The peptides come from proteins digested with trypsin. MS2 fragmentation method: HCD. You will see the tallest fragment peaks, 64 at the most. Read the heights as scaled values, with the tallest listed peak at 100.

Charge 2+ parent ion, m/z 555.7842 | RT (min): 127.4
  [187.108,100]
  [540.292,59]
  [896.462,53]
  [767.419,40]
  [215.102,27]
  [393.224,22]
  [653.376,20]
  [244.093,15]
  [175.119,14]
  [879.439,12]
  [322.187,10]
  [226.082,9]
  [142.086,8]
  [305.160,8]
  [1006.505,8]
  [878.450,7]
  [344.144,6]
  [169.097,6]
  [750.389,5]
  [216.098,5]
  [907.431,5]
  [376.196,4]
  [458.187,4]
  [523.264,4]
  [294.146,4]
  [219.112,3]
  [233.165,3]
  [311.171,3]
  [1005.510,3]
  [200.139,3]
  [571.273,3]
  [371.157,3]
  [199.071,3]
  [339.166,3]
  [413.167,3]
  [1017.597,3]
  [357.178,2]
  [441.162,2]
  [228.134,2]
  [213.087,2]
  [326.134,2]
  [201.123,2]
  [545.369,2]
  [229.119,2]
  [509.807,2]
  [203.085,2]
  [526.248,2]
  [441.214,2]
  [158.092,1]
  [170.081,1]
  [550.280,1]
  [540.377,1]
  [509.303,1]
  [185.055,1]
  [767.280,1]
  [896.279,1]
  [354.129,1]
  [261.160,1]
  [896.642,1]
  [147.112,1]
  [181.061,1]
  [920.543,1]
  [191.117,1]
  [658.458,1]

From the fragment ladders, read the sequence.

A precursor at m/z 555.7842 with charge 2+ means a neutral mass of 1109.554 Da.

Take water plus a proton (19.018) as the start and read the y series from the C-terminus:
y1 175.119: +156.101 = R
y2 322.187: +147.068 = F
y3 393.224: +71.037 = A
y4 540.292: +147.068 = F
y5 653.376: +113.084 = L/I
y6 767.419: +114.043 = N
y7 896.462: +129.043 = E
Step from the last y ion to MH+: 214.10 = tentatively D + V, order unknown

The b ions, taken from the N-terminus, build up from a proton (1.007):
b2 215.102: +214.095 = tentatively D + V, order unknown
b3 344.144: +129.042 = E
b4 458.187: +114.043 = N
b5 571.273: +113.086 = L/I

What the steps support is (214.095 Da)ENLFAFR; they leave the rest open. L is written for L/I.

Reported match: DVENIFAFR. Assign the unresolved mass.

DV accounts for the 214.095 gap (calc. 214.095).
Peptide mass: 1109.551 Da (calculated).

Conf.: 99%
Interpreted peaks: 187.108 [a2], 540.292 [y4], 896.462 [y7], 767.419 [y6], 215.102 [b2], 393.224 [y3], 653.376 [y5], 244.093 [internal EN], 175.119 [y1], 879.439 [y7-NH3], 322.187 [y2], 226.082 [internal EN-H2O], 305.160 [y2-NH3], 878.450 [y7-H2O], 344.144 [b3], 750.389 [y6-NH3], 216.098 [internal EN-CO], 376.196 [y3-NH3], 458.187 [b4], 523.264 [y4-NH3], 219.112 [internal FA], 233.165 [internal IF-CO], 200.139 [internal NI-CO], 571.273 [b5], 339.166 [internal ENI-H2O], 357.178 [internal ENI], 441.162 [b4-NH3], 228.134 [internal NI], 326.134 [b3-H2O], 201.123 [internal VE-CO], 229.119 [internal VE], 158.092 [y1-NH3], 261.160 [internal IF], 191.117 [internal FA-CO]